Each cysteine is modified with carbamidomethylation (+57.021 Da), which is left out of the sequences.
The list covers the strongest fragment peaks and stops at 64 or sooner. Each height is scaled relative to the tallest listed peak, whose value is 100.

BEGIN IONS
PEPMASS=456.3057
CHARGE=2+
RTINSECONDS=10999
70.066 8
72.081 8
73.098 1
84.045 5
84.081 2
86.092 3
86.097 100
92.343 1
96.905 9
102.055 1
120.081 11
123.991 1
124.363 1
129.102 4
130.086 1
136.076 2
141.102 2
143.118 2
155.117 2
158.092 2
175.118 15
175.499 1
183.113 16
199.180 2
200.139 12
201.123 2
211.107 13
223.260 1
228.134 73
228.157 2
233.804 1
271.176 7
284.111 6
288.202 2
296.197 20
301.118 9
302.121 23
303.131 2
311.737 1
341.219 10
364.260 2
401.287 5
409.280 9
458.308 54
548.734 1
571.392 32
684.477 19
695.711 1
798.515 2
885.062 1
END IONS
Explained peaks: 86.10 = immonium L/I | 158.09 = y1-NH3 | 175.12 = y1 | 200.14 = a2 | 211.11 = b2-NH3 | 228.13 = b2 | 271.18 = y2-NH3 | 288.20 = y2 | 341.22 = b3 | 401.29 = y3 | 458.31 = y4 | 571.39 = y5 | 684.48 = y6 | 798.52 = y7
Likeliest peptide: LNLLGLLR 70% / LNILGLLR 25%
These differ only by I and L, which have the same mass.

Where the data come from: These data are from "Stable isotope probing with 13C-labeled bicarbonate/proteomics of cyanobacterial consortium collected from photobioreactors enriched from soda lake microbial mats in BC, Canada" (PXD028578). This sample is of Phormidium sp. OSCR origin. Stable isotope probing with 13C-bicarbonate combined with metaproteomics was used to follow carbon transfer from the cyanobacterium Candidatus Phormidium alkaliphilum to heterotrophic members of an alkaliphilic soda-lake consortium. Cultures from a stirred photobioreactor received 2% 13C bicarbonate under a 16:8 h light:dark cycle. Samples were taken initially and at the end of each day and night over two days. Enzyme: trypsin. Instrument = Q Exactive; fragmentation = HCD.